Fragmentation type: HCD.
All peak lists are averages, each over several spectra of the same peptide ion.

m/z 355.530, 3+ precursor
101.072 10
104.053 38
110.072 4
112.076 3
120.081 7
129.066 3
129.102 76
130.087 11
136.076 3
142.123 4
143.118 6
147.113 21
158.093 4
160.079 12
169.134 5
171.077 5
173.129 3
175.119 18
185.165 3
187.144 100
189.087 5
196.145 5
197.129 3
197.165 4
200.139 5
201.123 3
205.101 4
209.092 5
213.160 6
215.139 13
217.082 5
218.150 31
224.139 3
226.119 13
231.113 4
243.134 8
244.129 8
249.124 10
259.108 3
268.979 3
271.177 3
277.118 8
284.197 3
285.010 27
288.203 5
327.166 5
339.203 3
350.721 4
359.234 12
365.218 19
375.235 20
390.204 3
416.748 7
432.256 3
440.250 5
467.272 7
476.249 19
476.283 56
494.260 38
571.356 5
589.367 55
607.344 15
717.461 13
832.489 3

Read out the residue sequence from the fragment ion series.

With a charge of 3+, the precursor at m/z 355.530 amounts to 1063.568 Da as a neutral molecule.

y series, C-terminal end first, starting from the mass of water plus a proton (19.018):
y1 175.119: +156.101 = R
y2 288.203: +113.084 = L/I
y3 375.235: +87.032 = S
y4 476.283: +101.048 = T
y5 589.367: +113.084 = L/I
y6 717.461: +128.094 = K
y7 832.489: +115.028 = D
What remains between the final y ion and the whole peptide (MH+)? 232.09 = a gap that fits M + T (order open)

These singly charged ions give only part of the sequence: [232.09]DKLTSLR. L is written for L/I.

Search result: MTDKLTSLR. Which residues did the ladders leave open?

MT accounts for the 232.09 gap (calc. 232.088).
Peptide mass: 1063.570 Da (calculated).

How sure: 99%
What each peak is: y4 476.283, y5 589.367, immonium M 104.053, y3 375.235, y1 175.119, y6 717.461, y6++ 359.234, y8++ 467.272, y7++ 416.748, y2 288.203, y5-H2O 571.356, y6-NH3++ 350.721, y1-NH3 158.093, a2 205.101, y2-NH3 271.177, y7 832.489